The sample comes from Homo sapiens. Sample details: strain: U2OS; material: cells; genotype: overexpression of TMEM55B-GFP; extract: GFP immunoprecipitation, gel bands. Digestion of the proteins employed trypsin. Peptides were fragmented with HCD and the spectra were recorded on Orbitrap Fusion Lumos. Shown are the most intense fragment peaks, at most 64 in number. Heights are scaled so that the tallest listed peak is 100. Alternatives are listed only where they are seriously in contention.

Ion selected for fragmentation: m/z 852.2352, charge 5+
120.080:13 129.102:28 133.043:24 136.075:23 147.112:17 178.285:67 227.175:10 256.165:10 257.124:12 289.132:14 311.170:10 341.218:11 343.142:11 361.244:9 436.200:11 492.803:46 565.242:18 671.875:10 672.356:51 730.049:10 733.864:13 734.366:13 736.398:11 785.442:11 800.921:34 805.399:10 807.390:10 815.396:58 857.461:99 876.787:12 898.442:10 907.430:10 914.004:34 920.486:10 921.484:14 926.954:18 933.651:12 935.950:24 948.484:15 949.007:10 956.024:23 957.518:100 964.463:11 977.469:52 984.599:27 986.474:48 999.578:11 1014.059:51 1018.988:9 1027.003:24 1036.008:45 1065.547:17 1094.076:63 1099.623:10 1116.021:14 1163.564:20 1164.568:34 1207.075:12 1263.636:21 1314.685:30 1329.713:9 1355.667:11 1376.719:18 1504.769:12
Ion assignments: y1+ 147.112; y3+ 361.244; y8+ 984.599; y8++ 492.803; y9+ 1099.623; y11++ 671.875; y12++ 736.398; y13++ 800.921; y14++ 857.461; y15++ 914.004; y16++ 957.518; y17++ 1014.059; y18++ 1094.076; y23++ 1314.685; y23+++ 876.787; b2+ 289.132; b3+ 436.200; b4+ 565.242; b12++ 733.864; b13++ 815.396; b15++ 907.430; b16++ 935.950; b17++ 986.474; b18++ 1036.008; b19++ 1116.021; y1-H2O+ 129.102; y16-NH3++ 949.007; b15-H2O++ 898.442; b17-H2O++ 977.469; b18-H2O++ 1027.003; b20-H2O++ 1163.564; b21-H2O++ 1207.075; a1+ 133.043; IL internal 227.175; PNV internal 311.170; imm F 120.080; imm Y 136.075; b12++ 13C 734.366
Candidate peptides: {"C(+57.02)KFEPPLFHPNVYPSGTVC(+57.02)LSILEEDKDWRPAITIK": "firm, 99%"}
PTMs: carbamidomethylation on C1 and carbamidomethylation on C19 | Elemental formula: C195H298N48O55S2 | Precursor error: -1.0 ppm | Bonds covered: 20 of 35 | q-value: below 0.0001 | Protein match: SUMO-conjugating enzyme UBC9 (UBE2I, P63279) | Location: 75-110